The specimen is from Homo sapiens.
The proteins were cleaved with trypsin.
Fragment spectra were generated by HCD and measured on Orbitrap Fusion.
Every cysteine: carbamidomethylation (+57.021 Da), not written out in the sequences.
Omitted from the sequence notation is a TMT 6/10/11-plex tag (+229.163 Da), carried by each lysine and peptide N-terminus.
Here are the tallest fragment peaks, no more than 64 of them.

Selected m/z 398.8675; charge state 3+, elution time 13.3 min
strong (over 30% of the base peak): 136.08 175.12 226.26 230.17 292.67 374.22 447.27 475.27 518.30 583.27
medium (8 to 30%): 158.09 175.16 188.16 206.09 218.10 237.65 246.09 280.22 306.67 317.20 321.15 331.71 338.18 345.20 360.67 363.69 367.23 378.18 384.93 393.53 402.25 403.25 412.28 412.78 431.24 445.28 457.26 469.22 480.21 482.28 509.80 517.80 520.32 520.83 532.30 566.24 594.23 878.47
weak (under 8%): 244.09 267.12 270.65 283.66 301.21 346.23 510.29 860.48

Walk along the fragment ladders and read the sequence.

The precursor appears at m/z 398.8675 with charge 3+; its neutral mass is 1193.581 Da.

y series, read from the C-terminus, starting from water plus a proton (19.018):
y1 175.12: +156.10 = R
y2 338.18: +163.06 = Y
y3 469.22: +131.04 = M
y4 583.27: +114.05 = N
Mass difference, last y ion to MH+: 611.32 = residues not identified by this step

b series read N-terminus first; origin at a proton (1.007):
b1 317.20: +316.19 = S with the terminal +229.16
b2 374.22: +57.02 = G
b3 475.27: +101.05 = T

The complement of y 583.27 lies 137.06 from b 475.27: H

The peptide matched here is SGTHNMYR; its mass is calculated as 1193.581 Da.

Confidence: 0.99
Peak identities: y1+ at 175.12 | tag ion at 230.17 | b3+ at 475.27 | y4+ at 583.27 | a3+ at 447.27 | b2+ at 374.22 | imm Y at 136.08 | y1-NH3+ at 158.09 | y3+ at 469.22 | b3-H2O+ at 457.26 | y4-NH3+ at 566.24 | y2-NH3+ at 321.15 | b4++ at 306.67 | y2+ at 338.18 | b1+ at 317.20 | b5++ at 363.69 | y5++ at 360.67 | internal NM-CO at 218.10 | internal NM at 246.09 | a2+ at 346.23